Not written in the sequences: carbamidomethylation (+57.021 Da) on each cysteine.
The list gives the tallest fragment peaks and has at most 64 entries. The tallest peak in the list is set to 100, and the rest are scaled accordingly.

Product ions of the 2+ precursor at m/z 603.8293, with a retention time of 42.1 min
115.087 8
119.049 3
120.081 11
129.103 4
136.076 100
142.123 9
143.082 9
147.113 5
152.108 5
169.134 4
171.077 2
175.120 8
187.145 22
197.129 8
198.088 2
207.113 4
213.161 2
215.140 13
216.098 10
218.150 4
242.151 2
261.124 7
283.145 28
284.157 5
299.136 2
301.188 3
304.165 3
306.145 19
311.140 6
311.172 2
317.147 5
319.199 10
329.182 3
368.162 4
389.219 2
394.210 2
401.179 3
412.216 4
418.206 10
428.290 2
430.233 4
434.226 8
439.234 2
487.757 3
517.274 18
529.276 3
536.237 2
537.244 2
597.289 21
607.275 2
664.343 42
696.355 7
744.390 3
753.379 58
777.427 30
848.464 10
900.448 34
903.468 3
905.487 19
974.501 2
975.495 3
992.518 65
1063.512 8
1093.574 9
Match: LTSGALFVNER [high]
Mods: none; Elemental formula: C53H87N15O17; Error: +3.0 ppm; Cleavages seen: 10 of 10; Protein: Protocadherin alpha-C2 (PCDHAC2, Q9Y5I4); Position in protein: 94-104; Residues whose order the peaks leave open: none
Peak identities:
115.087 8 n/a
119.049 3 n/a
120.081 11 imm. F
129.103 4 n/a
136.076 100 n/a
142.123 9 n/a
143.082 9 n/a
147.113 5 n/a
152.108 5 n/a
169.134 4 n/a
171.077 2 n/a
175.120 8 y1
187.145 22 a2
197.129 8 b2-H2O
198.088 2 internal SGA-H2O
207.113 4 n/a
213.161 2 n/a
215.140 13 b2
216.098 10 internal SGA
218.150 4 n/a
242.151 2 internal GAL
261.124 7 n/a
283.145 28 n/a
284.157 5 n/a
299.136 2 n/a
301.188 3 n/a
304.165 3 y2
306.145 19 n/a
311.140 6 n/a
311.172 2 n/a
317.147 5 internal TSGA
319.199 10 n/a
329.182 3 internal SGAL
368.162 4 n/a
389.219 2 y6^2
394.210 2 n/a
401.179 3 y3-NH3
412.216 4 b5-H2O
418.206 10 y3
428.290 2 n/a
430.233 4 b5
434.226 8 n/a
439.234 2 n/a
487.757 3 y9-H2O^2
517.274 18 y4
529.276 3 n/a
536.237 2 n/a
537.244 2 n/a
597.289 21 n/a
607.275 2 n/a
664.343 42 y5
696.355 7 n/a
744.390 3 n/a
753.379 58 n/a
777.427 30 y6
848.464 10 y7
900.448 34 n/a
903.468 3 n/a
905.487 19 y8
974.501 2 y9-H2O
975.495 3 y9-NH3
992.518 65 y9
1063.512 8 n/a
1093.574 9 y10

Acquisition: Sample: Homo sapiens. Precursor fragmentation: HCD.